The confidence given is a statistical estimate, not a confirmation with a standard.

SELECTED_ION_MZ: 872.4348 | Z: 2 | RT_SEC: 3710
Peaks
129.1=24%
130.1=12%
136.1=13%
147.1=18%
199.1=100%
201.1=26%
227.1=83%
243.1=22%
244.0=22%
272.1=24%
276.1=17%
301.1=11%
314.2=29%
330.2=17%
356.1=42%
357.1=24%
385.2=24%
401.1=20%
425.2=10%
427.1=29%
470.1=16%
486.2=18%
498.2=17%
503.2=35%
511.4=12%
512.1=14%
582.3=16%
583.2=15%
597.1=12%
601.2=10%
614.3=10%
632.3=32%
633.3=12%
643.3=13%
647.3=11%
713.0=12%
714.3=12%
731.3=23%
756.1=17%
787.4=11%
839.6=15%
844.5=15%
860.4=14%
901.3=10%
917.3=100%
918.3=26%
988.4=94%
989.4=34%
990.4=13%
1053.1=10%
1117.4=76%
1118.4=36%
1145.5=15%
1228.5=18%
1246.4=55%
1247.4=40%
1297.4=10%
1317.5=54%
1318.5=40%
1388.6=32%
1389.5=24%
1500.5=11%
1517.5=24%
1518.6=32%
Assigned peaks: 147.1 -> y1, 276.1 -> y2, 503.2 -> y4, 632.3 -> y5, 731.3 -> y6, 860.4 -> y7, 917.3 -> y8, 988.4 -> y9, 1117.4 -> y10, 1246.4 -> y11, 1317.5 -> y12, 1388.6 -> y13, 1517.5 -> y14, 227.1 -> b2, 356.1 -> b3, 427.1 -> b4, 498.2 -> b5, 756.1 -> b7, 486.2 -> y4-NH3, 1228.5 -> y11-H2O, 199.1 -> a2, 470.1 -> a5, 633.3 -> y5 isotope, 918.3 -> y8 isotope, 989.4 -> y9 isotope, 1118.4 -> y10 isotope, 1247.4 -> y11 isotope, 1318.5 -> y12 isotope, 1389.5 -> y13 isotope
Suggested sequence: LLEAAEEAGEVENIEK
Probability correct: 0.99
Not ruled out: none
Formula: C74H122N18O30 | Mass error: -1.4 ppm | Share of listed intensity explained: 67% | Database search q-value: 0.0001 | Neutral mass: 1742.855 Da | Order taken from the database: N13-I14

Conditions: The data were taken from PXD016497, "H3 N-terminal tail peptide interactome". Taxon: Xenopus laevis. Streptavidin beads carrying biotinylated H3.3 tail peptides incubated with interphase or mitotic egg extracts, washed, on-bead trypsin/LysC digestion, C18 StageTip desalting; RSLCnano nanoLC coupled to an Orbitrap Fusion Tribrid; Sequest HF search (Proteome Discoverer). Enzymatic digestion was performed using trypsin. Tandem mass spectra were obtained by HCD. Fragment tolerance: 0.5 m/z.